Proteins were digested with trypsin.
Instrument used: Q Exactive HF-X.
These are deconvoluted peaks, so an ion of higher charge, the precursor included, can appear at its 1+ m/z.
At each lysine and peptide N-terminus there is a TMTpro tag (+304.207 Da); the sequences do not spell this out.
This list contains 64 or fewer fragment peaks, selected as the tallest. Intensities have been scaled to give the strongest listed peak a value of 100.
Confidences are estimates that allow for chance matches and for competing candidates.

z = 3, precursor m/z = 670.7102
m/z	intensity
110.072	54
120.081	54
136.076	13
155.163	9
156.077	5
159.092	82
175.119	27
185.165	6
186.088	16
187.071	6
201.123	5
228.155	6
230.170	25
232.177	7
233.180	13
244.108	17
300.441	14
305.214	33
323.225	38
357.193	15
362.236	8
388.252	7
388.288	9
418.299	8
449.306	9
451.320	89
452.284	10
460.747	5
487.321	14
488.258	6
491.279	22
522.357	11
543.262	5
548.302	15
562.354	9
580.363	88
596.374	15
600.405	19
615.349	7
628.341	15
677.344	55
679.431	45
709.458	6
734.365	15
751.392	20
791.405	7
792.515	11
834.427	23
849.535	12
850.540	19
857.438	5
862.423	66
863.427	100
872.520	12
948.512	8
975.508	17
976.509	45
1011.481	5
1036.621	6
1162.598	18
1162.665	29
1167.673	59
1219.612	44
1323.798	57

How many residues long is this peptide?
Its length is 13 residues.

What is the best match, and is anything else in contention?
GEGEGQIWGLVEK - 0.99

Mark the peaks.
451.320 (y1); 580.363 (y2); 679.431 (y3); 792.515 (y4); 849.535 (y5); 362.236 (b1); 491.279 (b2); 548.302 (b3); 677.344 (b4); 734.365 (b5); 862.423 (b6); 975.508 (b7); 562.354 (y2-H2O); 388.252 (y4-NH3(2+)); 834.427 (a6); 357.193 (internal IWG); 159.092 (imm. W); 305.214 (cleaved tag)

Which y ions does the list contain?
y1, y2, y3, y4 and y5.

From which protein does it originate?
Nestin (NES, P48681), residues 495 to 507.

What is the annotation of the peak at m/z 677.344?
m/z 677.344 is labelled b4, which refers to the first 4 residues (GEGE), charge 1+.

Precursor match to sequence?
Since the calculated m/z is 670.7099, the error works out to +0.4 ppm.